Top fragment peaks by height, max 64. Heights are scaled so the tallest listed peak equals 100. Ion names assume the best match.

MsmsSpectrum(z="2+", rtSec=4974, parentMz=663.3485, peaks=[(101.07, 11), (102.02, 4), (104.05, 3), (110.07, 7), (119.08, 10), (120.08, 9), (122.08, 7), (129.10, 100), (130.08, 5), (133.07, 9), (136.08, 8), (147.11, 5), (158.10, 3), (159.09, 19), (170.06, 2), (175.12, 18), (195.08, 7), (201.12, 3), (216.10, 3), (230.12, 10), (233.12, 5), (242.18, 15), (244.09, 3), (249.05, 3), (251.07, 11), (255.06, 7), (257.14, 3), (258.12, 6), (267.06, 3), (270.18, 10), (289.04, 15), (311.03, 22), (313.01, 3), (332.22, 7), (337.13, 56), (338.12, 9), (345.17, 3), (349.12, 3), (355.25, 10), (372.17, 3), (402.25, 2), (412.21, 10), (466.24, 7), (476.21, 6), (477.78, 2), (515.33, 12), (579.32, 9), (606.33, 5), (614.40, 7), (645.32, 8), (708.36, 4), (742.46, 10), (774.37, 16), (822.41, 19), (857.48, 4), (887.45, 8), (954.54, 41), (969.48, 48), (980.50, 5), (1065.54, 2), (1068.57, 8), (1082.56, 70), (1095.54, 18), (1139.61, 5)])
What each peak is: 175.12 -> y(1) | 515.33 -> y(5) | 614.40 -> y(6) | 742.46 -> y(7) | 857.48 -> y(8) | 954.54 -> y(9) | 477.78 -> y(9)++ | 1068.57 -> y(10) | 1139.61 -> y(11) | 258.12 -> b(2) | 372.17 -> b(3) | 101.07 -> imm Q | 159.09 -> imm W
Proposed sequence: WANPDQVAGLVR (high, 99%)
Modified residues: none | Molecular formula: C59H92N18O17 | Monoisotopic mass: 1324.6888 Da | Precursor mass error: -4.8 ppm | Matched intensity: 19% | From protein: Dihydropteridine reductase (GSPATT00017447001, A0DJ73) | Order not shown by the fragments: A8-V11
Probably mixed in: LKLFNEIYQR [z=2] - 466.24 -> y(3) | 579.32 -> y(4) | 822.41 -> y(6) | 969.48 -> y(7) | 1082.56 -> y(8)

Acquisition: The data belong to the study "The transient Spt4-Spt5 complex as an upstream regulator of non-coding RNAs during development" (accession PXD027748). The sample comes from Paramecium tetraurelia. Sample details: material: whole-cell extract; time: beginning of sexual cycle (meiosis); medium: WGP medium, then starved; extract: anti-FLAG immunoprecipitate. Proteins were subjected to digestion with trypsin. The instrument was Q Exactive.